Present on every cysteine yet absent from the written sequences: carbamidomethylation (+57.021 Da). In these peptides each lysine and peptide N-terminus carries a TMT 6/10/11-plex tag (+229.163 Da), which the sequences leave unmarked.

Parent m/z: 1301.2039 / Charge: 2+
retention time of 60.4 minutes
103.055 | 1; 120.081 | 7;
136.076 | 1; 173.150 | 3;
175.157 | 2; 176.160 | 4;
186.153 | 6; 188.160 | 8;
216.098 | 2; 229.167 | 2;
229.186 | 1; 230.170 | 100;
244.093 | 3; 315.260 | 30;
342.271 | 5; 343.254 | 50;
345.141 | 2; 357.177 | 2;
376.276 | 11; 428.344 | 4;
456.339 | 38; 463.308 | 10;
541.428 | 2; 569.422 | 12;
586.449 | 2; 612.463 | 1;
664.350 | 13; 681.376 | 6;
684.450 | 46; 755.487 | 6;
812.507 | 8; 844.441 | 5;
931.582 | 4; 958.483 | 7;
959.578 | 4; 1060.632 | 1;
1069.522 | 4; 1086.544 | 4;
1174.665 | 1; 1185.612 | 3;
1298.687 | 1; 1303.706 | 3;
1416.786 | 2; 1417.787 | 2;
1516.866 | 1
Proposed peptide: ILLDAGFTNELVQNYW(diox)SK (0.90)
Modified residues: dioxidation on W16
Molecular formula: C114[13C]8H187N25[15N]2O35
Calculated monoisotopic mass: 2600.3892 Da
Matched intensity: 92%
Bonds covered: 17 of 17
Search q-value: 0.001
Protein: Voltage-dependent calcium channel subunit alpha-2/delta-1 (Cacna2d1, O08532)
Protein positions: 705-722
Organism: Mus musculus
Precursor neutral mass: 2600.393 Da
Order taken from the database: none
Annotation:
imm. F: 120.081
imm. Y: 136.076
int(TN): 216.098
intact tag: 230.170
int(NE): 244.093
a1: 315.260
b1: 343.254
int(TNE): 345.141
int(NEL): 357.177
y1: 376.276
a2: 428.344
b2: 456.339
y2: 463.308
a3: 541.428
b3: 569.422
y3-NH3: 664.350
y3: 681.376
b4: 684.450
b5: 755.487
b6: 812.507
y4: 844.441
a7: 931.582
y5: 958.483
b7: 959.578
b8: 1060.632
y6-NH3: 1069.522
y6: 1086.544
b9: 1174.665
y7: 1185.612
y8: 1298.687
b10: 1303.706
b11: 1416.786
b11 13C: 1417.787

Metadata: The analysed material came from Mus musculus. Sample conditions: strain: C57BL/6 background; material: tibialis anterior muscle; health: mixed: healthy and Duchenne muscular dystrophy models; time: 80 weeks of age; multiplexed genotypes: wild type, mdx, mdx52 (3 mice each); fraction: IEF fraction 37. Digestion was done with trypsin. MS/MS on Q Exactive, fragmentation by HCD.